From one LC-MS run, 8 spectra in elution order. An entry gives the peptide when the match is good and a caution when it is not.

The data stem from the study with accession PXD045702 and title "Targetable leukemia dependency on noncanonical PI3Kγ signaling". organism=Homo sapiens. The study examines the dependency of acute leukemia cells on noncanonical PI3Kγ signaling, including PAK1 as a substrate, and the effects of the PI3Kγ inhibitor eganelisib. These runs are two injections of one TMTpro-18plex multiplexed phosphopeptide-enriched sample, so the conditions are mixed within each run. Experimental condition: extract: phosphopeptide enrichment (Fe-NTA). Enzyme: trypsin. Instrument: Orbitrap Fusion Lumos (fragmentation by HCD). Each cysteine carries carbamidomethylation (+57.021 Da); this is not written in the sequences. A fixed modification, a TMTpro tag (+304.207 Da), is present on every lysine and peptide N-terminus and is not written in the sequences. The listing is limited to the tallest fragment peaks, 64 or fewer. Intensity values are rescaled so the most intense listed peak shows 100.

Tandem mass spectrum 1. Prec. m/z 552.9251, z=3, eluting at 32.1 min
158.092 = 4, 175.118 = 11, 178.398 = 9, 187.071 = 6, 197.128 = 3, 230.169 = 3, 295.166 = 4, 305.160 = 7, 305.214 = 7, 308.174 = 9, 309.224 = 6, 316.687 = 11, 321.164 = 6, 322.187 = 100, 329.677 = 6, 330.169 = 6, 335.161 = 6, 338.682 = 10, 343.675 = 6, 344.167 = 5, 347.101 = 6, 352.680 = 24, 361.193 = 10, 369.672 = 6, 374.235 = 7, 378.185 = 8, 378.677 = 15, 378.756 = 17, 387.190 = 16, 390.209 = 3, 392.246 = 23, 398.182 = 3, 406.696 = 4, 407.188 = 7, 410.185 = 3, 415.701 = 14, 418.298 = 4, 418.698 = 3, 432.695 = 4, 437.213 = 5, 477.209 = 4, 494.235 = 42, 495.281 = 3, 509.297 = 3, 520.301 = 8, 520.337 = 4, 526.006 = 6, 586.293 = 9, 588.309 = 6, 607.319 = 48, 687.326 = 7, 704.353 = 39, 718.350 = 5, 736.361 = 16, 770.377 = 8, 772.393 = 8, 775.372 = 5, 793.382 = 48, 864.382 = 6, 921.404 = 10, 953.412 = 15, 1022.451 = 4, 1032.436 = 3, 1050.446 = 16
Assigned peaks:
175.118 → y1 +R
322.187 → y2 +F
437.213 → y3 +D
494.235 → y4 +G
607.319 → y5 +L
736.361 → y6 +E
793.382 → y7 +G
953.412 → y8 +C
477.209 → y8++
392.246 → b1 +S
520.301 → b2 +Q
704.353 → b4 +S[-18.0106]D
864.382 → b5 +C
921.404 → b6 +G
1050.446 → b7 +E
158.092 → y1-NH3
305.160 → y2-NH3
718.350 → y6-H2O
775.372 → y7-H2O
687.326 → b4-NH3
1032.436 → b7-H2O
1022.451 → a7
187.071 → int GE
347.101 → int CGE
305.214 → tag ion
Best hit: SQS[-18.0106]DCGELGDFR (fairly confident, 90%)
Mods: dehydration on S3
Chemical formula: C62[13C]7H106N18[15N]2O25S
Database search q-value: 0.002
Protein match: CapZ-interacting protein (RCSD1, Q6JBY9)
Location: 177-188

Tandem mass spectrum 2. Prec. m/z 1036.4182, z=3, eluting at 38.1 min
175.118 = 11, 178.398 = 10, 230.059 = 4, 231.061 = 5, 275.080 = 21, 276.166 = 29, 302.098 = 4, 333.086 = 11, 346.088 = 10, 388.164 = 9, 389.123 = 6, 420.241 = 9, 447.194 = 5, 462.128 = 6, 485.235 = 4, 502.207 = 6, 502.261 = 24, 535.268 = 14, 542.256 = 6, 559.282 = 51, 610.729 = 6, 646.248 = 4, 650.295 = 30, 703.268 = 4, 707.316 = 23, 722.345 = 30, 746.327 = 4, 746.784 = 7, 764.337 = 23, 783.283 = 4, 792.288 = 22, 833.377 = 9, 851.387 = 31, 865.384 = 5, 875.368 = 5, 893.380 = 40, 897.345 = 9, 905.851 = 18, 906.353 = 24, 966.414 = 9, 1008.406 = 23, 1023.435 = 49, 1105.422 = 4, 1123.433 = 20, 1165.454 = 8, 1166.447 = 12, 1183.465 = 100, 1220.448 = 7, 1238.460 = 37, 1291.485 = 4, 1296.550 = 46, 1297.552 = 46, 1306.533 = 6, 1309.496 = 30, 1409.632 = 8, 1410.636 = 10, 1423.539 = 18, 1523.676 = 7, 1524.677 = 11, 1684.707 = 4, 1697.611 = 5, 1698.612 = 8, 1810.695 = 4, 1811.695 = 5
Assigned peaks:
175.118 → y1 +R
276.166 → y2 +T
502.261 → y4 +PE
559.282 → y5 +G
722.345 → y6 +Y
851.387 → y7 +E
966.414 → y8 +D
1023.435 → y9 +G
1183.465 → y10 +C
1296.550 → y11 +I
1409.632 → y12 +L
1523.676 → y13 +N
420.241 → b1 +D
535.268 → b2 +D
650.295 → b3 +D
707.316 → b4 +G
764.337 → b5 +G
893.380 → b6 +E
1008.406 → b7 +D
1123.433 → b8 +D
1238.460 → b9 +D
1309.496 → b10 +A
1423.539 → b11 +N
1697.611 → b13 +CN
1810.695 → b14 +L
485.235 → y4-NH3
542.256 → y5-NH3
833.377 → y7-H2O
1165.454 → y10-H2O
1166.447 → y10-NH3
746.327 → b5-H2O
875.368 → b6-H2O
1105.422 → b8-H2O
1220.448 → b9-H2O
1291.485 → b10-H2O
865.384 → a6
231.061 → int DD
275.080 → int NC
302.098 → int GED
333.086 → int CGD
346.088 → int DDD
388.164 → int CNL
389.123 → int NCN
462.128 → int CGDE
502.207 → int NCNL
1297.552 → y11 M+1
1410.636 → y12 M+1
1524.677 → y13 M+1
1698.612 → b13 M+1
1811.695 → b14 M+1
Best hit: DDDGGEDDDANCNLICGDEYGPETR selected as M+1 (fairly confident, 90%)
Mods: only the fixed ones
Chemical formula: C116[13C]7H185N33[15N]2O55S2
Protein match: ATP-dependent RNA helicase A (DHX9, Q08211)
Location: 597-621

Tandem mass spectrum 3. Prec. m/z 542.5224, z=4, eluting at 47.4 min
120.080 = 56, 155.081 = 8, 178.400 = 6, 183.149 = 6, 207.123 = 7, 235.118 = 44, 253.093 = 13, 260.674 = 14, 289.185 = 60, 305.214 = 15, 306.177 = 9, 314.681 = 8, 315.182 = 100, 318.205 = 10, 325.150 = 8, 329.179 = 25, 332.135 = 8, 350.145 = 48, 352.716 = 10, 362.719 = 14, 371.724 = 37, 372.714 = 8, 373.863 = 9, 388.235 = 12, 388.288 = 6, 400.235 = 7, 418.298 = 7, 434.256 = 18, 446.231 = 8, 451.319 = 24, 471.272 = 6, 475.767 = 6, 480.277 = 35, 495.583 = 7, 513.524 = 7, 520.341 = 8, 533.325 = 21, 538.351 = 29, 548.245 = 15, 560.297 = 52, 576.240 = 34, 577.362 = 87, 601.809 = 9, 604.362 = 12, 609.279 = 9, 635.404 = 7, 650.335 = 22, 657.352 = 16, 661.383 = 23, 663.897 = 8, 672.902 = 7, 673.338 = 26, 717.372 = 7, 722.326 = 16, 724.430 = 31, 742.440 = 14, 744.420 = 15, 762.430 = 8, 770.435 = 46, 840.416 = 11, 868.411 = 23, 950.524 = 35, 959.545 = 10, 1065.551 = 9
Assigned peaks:
451.319 → y1 +K
538.351 → y2 +S
635.404 → y3 +P
318.205 → y3++
418.298 → b1 +I
533.325 → b2 +D
604.362 → b3 +A
661.383 → b4 +G
762.430 → b5 +T
520.341 → y2-H2O
260.674 → y2-H2O++
352.716 → y4-H3PO4++
388.235 → y5-H3PO4++
959.545 → y7-H3PO4
480.277 → y7-H3PO4++
744.420 → b5-H2O
305.214 → tag ion
Best hit: IDAGTM[+15.9949]AEPSAS[+79.9663]PSK selected as M+1 (fairly confident, 95%)
Mods: oxidation on M6 and phosphorylation on S12
Chemical formula: C76[13C]14H151N18[15N]4O34PS
Protein match: Uncharacterized protein C9orf40 (C9orf40, Q8IXQ3)
Location: 58-72

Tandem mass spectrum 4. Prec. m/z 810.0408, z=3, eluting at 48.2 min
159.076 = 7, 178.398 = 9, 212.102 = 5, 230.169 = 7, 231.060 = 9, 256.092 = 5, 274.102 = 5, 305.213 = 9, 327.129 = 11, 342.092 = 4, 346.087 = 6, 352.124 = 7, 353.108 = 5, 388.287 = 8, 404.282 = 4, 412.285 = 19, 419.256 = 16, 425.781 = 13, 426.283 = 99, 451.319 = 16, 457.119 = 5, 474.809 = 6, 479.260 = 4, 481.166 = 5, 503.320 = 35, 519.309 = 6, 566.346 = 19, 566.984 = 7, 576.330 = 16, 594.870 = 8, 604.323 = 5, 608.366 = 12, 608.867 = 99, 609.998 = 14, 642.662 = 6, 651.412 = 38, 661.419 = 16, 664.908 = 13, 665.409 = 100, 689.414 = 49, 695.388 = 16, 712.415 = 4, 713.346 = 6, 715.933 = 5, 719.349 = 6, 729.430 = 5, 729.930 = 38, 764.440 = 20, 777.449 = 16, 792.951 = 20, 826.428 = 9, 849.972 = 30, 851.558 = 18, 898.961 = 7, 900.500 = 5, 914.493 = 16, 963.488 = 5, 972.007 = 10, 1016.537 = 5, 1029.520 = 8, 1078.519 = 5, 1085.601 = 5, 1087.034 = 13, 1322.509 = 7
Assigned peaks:
451.319 → y1 +K
566.346 → y2 +D
695.388 → y3 +E
826.428 → y4 +M
404.282 → b1 +V
519.309 → b2 +D
576.330 → b3 +G
689.414 → b4 +I
661.419 → a4
305.213 → tag ion
Best hit: VDGIPNDS[+79.9663]SDSEMEDK selected as M+2 (tentative, 45%); alternatively VDGIPNDSS[+79.9663]DSEMEDK selected as M+2 (doubtful, 25%); alternatively VDGIPNDSSDS[+79.9663]EMEDK selected as M+2 (doubtful, 20%)
The peaks do not settle the modification site.
Protein match: 3'-5' RNA helicase YTHDC2 (YTHDC2, Q9H6S0)
Location: 1082-1097

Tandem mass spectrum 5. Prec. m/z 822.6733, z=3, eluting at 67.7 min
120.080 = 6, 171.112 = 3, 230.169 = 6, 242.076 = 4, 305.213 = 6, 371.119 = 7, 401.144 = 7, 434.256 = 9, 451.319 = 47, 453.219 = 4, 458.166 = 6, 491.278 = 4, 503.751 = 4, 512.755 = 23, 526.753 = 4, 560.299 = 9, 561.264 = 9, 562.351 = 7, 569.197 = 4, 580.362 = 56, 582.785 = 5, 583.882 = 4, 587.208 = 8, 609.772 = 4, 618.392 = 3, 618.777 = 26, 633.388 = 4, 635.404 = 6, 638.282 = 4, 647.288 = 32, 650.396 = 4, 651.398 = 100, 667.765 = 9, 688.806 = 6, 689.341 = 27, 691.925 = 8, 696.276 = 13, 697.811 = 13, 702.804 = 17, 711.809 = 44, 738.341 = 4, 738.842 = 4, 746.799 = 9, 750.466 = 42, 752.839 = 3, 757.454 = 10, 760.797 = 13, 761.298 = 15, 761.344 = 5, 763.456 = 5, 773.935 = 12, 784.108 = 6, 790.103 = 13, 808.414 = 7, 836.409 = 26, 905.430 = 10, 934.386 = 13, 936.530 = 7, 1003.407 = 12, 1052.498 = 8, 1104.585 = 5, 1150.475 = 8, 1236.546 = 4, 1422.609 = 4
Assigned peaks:
451.319 → y1 +K
580.362 → y2 +E
651.398 → y3 +A
750.466 → y4 +V
936.530 → y6 +GE
434.256 → b1 +E
491.278 → b2 +G
934.386 → b5 +S[+79.9663]EF
562.351 → y2-H2O
633.388 → y3-H2O
560.299 → b3-H3PO4
689.341 → b4-H3PO4
836.409 → b5-H3PO4
1003.407 → b6-H3PO4
1150.475 → b7-H3PO4
171.112 → int VA
120.080 → immonium F
305.213 → tag ion
Best hit: EGS[+79.9663]EFS[+79.9663]FS[+79.9663]DGEVAEK (confident, 99%)
Mods: phosphorylation on S3, phosphorylation on S6 and phosphorylation on S8
Chemical formula: C85[13C]14H153N18[15N]4O44P3
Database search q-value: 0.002
Protein match: Serine/threonine-protein kinase RIO2 (RIOK2, Q9BVS4)
Location: 330-344

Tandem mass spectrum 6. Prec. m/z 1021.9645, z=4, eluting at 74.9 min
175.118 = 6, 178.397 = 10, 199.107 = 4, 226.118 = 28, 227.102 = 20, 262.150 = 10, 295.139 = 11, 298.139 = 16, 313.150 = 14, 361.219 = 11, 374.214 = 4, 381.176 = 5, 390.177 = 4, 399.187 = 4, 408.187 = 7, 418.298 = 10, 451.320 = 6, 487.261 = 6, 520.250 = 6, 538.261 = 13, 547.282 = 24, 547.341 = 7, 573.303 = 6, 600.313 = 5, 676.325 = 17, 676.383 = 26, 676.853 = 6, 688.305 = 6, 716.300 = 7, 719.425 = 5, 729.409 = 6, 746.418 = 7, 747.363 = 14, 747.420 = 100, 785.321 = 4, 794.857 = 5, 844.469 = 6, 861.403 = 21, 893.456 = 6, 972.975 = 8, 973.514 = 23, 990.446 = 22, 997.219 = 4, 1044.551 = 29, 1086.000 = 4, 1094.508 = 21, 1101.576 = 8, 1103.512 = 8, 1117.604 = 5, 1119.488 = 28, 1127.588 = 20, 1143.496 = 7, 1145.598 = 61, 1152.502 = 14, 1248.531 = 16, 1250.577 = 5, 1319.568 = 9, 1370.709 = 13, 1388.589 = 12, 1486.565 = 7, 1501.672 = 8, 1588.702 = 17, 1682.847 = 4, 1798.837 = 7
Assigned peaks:
175.118 → y1 +R
262.150 → y2 +S
361.219 → y3 +V
547.282 → y5 +GE
676.325 → y6 +E
747.363 → y7 +A
861.403 → y8 +N
990.446 → y9 +E
1119.488 → y10 +E
1248.531 → y11 +E
1319.568 → y12 +A
1486.565 → y13 +S[+79.9663]
418.298 → b1 +I
547.341 → b2 +E
676.383 → b3 +E
747.420 → b4 +A
844.469 → b5 +P
973.514 → b6 +E
1044.551 → b7 +A
1145.598 → b8 +T
1370.709 → b10 +PQ
1682.847 → b13 +PSQ
1388.589 → y13-H3PO4
1501.672 → y14-H3PO4
1588.702 → y15-H3PO4
794.857 → y15-H3PO4++
1798.837 → y17-H3PO4
1152.502 → y22-H3PO4++
729.409 → b4-H2O
1127.588 → b8-H2O
719.425 → a4
1117.604 → a8
997.219 → p-H3PO4++++
199.107 → int TP
226.118 → int PQ
227.102 → int PE
295.139 → int QPS-H2O
298.139 → int EAP
313.150 → int QPS
399.187 → int PEAT
538.261 → int PQPSQ
Best hit: IEEAPEATPQPSQPGPSS[+79.9663]PISLS[+79.9663]AEEENAEGEVSR selected as M+1 (leaning, 75%); alternatively IEEAPEATPQPSQPGPS[+79.9663]SPISLS[+79.9663]AEEENAEGEVSR selected as M+1 (doubtful, 20%)
The peaks do not settle the modification site.
Protein match: SWI/SNF-related matrix-associated actin-dependent regulator of chromatin subfamily A containing DEAD/H box 1 (SMARCAD1, Q9H4L7)
Location: 17-51

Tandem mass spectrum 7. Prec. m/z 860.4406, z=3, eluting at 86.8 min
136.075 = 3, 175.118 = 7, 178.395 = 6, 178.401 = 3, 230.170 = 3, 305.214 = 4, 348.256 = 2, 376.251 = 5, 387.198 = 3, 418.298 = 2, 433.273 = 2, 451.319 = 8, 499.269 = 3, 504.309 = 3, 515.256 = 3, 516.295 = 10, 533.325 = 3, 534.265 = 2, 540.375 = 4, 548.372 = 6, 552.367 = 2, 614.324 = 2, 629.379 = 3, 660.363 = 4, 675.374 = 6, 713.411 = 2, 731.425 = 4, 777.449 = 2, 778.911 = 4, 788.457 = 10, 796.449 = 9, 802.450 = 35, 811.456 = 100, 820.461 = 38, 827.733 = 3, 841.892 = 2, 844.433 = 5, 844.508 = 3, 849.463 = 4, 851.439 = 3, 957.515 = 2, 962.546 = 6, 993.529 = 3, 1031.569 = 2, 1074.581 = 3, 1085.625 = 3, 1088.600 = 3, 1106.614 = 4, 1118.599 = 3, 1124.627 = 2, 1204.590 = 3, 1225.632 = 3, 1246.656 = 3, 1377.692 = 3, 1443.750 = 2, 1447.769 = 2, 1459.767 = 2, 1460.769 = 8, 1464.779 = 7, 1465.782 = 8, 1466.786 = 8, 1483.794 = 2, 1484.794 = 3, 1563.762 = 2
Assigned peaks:
175.118 → y1 +R
387.198 → y3 +PD
515.256 → y4 +Q
614.324 → y5 +V
844.433 → y7 +MV
957.515 → y8 +L
1225.632 → y11 +PGN
433.273 → b1 +Q
675.374 → b3 +QN
788.457 → b4 +L
1085.625 → b7 +PTV
305.214 → tag ion
Best hit: QQNLPTVTS[+79.9663]PGNLMVVQPDR selected as M+1 (leaning, 80%); alternatively QQNLPTVT[+79.9663]SPGNLMVVQPDR selected as M+1 (doubtful, 10%)
The peaks do not settle the modification site.
Protein match: Phosphoinositide 3-kinase adapter protein 1 (PIK3AP1, Q6ZUJ8)
Location: 166-185

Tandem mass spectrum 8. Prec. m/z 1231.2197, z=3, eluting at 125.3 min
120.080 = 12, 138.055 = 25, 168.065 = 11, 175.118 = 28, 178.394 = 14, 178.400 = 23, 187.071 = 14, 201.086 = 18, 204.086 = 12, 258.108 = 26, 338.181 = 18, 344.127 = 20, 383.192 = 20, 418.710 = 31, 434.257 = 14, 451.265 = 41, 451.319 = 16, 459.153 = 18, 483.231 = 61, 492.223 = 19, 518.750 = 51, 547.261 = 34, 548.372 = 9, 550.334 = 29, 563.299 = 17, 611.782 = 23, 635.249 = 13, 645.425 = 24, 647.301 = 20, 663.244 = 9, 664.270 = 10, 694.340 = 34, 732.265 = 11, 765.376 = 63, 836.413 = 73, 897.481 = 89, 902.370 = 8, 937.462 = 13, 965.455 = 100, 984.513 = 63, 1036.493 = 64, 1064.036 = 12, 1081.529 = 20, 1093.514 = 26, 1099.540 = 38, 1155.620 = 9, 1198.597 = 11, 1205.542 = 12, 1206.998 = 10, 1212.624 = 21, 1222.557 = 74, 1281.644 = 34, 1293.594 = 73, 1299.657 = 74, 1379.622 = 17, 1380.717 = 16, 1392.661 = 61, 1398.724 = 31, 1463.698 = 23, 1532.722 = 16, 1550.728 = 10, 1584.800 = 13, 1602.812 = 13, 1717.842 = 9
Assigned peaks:
175.118 → y1 +R
338.181 → y2 +Y
451.265 → y3 +L
550.334 → y4 +V
897.481 → y7 +PSY
984.513 → y8 +S
1099.540 → y9 +D
1212.624 → y10 +L
1299.657 → y11 +S
1398.724 → y12 +V
1602.812 → y14 +GF
1717.842 → y15 +D
434.257 → b1 +E
563.299 → b2 +E
694.340 → b3 +M
765.376 → b4 +A
836.413 → b5 +A
965.455 → b6 +E
1036.493 → b7 +A
1093.514 → b8 +G
1222.557 → b9 +E
1293.594 → b10 +A
1392.661 → b11 +V
1463.698 → b12 +A
1081.529 → y9-H2O
1281.644 → y11-H2O
1380.717 → y12-H2O
1584.800 → y14-H2O
1532.722 → b13-H3PO4
937.462 → a6
187.071 → int GE
201.086 → int AE
258.108 → int EAG
344.127 → int PMD
459.153 → int PMDD
663.244 → int PMDDGF
120.080 → immonium F
Best hit: EEMAAEAGEAVAS[+79.9663]PMDDGFVSLDSPSYVLYR selected as M+1 (fairly confident, 85%); alternatively EEMAAEAGEAVASPMDDGFVS[+79.9663]LDSPSYVLYR selected as M+1 (doubtful, 15%)
The peaks do not settle the modification site.
Mods: phosphorylation on S13
Chemical formula: C151[13C]7H242N35[15N]2O58PS2
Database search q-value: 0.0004
Protein match: Protein farnesyltransferase/geranylgeranyltransferase type-1 subunit alpha (FNTA, P49354)
Location: 37-67